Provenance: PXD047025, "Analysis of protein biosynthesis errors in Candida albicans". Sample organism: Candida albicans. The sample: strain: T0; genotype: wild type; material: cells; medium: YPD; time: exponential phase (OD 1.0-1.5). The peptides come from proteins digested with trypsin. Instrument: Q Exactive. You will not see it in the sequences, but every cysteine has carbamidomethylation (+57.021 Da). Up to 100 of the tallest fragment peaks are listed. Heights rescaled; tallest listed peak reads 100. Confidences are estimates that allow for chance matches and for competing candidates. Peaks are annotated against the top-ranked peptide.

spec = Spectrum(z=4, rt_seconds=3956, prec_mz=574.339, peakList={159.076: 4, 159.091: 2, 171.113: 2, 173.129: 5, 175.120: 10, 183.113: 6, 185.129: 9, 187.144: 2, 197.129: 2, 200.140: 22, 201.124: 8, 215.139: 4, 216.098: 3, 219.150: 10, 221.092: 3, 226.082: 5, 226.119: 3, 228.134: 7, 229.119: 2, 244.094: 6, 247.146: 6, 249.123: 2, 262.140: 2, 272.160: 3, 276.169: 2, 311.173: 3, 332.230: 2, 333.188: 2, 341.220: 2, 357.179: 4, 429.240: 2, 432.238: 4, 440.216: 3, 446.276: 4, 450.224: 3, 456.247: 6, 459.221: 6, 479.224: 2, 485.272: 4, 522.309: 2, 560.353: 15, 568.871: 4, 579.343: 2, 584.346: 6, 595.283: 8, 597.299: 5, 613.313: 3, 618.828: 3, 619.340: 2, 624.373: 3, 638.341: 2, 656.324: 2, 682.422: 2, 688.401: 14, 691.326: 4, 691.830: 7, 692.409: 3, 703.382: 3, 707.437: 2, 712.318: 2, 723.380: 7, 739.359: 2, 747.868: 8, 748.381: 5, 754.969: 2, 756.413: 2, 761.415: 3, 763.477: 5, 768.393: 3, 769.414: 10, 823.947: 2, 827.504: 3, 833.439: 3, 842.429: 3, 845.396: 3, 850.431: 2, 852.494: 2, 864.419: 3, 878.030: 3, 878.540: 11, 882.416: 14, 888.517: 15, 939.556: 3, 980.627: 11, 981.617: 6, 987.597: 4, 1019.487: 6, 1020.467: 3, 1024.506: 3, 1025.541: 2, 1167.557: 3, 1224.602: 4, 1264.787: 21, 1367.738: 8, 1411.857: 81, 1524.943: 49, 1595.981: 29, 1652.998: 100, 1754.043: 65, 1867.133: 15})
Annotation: 175.12 is y1, 560.35 is y5, 980.63 is y9, 568.87 is y10++, 1264.79 is y11, 1411.86 is y12, 1524.94 is y13, 1595.98 is y14, 1653.00 is y15, 1754.04 is y16, 1867.13 is y17, 185.13 is b2, 159.08 is internal TG, 171.11 is internal AV, 173.13 is internal IS-CO, 183.11 is internal IS-H2O, 187.14 is internal LT-CO, 197.13 is internal LT-H2O, 201.12 is internal IS, 215.14 is internal LT, 216.10 is internal EN-CO, 226.08 is internal EN-H2O, 244.09 is internal EN, 272.16 is internal LTG, 357.18 is internal LEN, 432.24 is internal FQR
Sequence: ALENLTGALFQRPPLISAVKR
Estimated confidence: high, 99%
Chemical formula: C104H176N30O28
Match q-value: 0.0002
Order not fixed by the main ion series: A1-L2, E3-N4, P13-I16, S17-K20
Likely co-fragmented peptide: NLLTNFHGLDFTSDK [z=3] - 228.13 is b2, 262.14 is y2, 341.22 is b3, 450.22 is y4, 703.38 is b6, 712.32 is y6, 1019.49 is y9